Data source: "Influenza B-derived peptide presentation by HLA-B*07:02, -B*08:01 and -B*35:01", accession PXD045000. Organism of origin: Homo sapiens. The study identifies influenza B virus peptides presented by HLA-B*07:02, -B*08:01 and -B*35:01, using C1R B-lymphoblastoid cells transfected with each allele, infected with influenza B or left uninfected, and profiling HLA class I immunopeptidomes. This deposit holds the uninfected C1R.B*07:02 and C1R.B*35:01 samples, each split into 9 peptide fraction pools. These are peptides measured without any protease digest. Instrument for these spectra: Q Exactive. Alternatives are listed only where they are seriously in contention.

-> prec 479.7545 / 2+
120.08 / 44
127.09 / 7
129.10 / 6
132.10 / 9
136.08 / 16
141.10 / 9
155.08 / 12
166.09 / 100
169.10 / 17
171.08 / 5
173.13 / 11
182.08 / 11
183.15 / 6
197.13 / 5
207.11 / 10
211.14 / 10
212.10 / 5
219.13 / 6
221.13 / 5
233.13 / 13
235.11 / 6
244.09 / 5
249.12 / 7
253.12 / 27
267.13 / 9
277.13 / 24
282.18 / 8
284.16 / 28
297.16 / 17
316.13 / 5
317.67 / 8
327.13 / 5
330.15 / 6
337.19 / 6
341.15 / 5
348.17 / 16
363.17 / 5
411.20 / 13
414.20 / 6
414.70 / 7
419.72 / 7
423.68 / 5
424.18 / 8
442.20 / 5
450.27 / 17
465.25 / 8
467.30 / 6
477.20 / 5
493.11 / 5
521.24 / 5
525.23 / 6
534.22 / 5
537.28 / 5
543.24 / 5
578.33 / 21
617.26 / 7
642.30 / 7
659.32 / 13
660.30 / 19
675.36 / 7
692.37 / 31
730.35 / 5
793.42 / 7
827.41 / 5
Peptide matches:
#1 IPAPAQNTF: 99%
Modifications: none; Source protein: Protein phosphatase 1 regulatory subunit 12B (PPP1R12B, O60237); Location: 403-411; Protein's organism: Homo sapiens; Measured neutral mass: 957.494 Da
Peak labels: y1 166.09; a2 183.15; b2 211.14; y2-H2O 249.12; y2 267.13; b3 282.18; internal PAQ 297.16; internal PAPA 337.19; y3-H2O 363.17; internal PAQN 411.20; b5 450.27; internal PAPAQ 465.25; b6 578.33; y6-H2O 659.32; y6-NH3 660.30; b7 692.37; y7-H2O 730.35; b8 793.42; y8-H2O 827.41